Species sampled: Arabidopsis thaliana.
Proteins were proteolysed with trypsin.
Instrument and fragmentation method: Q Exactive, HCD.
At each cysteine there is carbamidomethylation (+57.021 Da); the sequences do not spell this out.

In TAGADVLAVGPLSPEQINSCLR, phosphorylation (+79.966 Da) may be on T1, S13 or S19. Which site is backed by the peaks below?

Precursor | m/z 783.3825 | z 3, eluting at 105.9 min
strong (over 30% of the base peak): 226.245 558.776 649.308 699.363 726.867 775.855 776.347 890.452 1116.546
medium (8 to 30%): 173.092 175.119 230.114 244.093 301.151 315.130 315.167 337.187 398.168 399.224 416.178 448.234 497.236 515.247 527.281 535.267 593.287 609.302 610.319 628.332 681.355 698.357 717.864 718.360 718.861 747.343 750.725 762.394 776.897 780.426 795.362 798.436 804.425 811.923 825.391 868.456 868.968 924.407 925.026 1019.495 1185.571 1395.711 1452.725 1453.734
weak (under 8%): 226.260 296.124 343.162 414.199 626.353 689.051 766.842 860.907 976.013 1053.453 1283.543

The residue carrying it is S13: TAGADVLAVGPLS[Phospho]PEQINSCLR. Evidence: y5 at 649.308, y7 at 890.452 and y9 at 1116.546. Fits S13. Does not fit S19. Looking at b2 at 173.092, b8 at 699.363 and y13++ at 775.855, the match is with S13, not with T1.

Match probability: 99%
Fragment annotation: y13-H3PO4++ 726.87, y13++ 775.86, y5 649.31, y9 1116.55, b8 699.36, y7 890.45, y9++ 558.78, b2 173.09, y12-H3PO4++ 698.36, y15-H3PO4++ 811.92, y6 762.39, y10-H3PO4++ 593.29, y12++ 747.34, b6-H2O 497.24, y13-H3PO4 isotope 1453.73, b8-H2O 681.36, y16-H3PO4++ 868.46, y13-H3PO4 1452.73, b9 798.44, y1 175.12, prec-H3PO4+++ 750.73, y12-H3PO4 1395.71, b7-H2O 610.32, b3 230.11, b6 515.25, b5 416.18, b5-H2O 398.17, b9-H2O 780.43, b7 628.33, y4 535.27, y8 1019.50, int. GAD 244.09, y14++ 825.39, b4 301.15, y3 448.23, y10-H3PO4 1185.57, int. ADVL 399.22, int. INS 315.17, int. AGAD 315.13, y10 1283.54, y15++ 860.91, int. GADV 343.16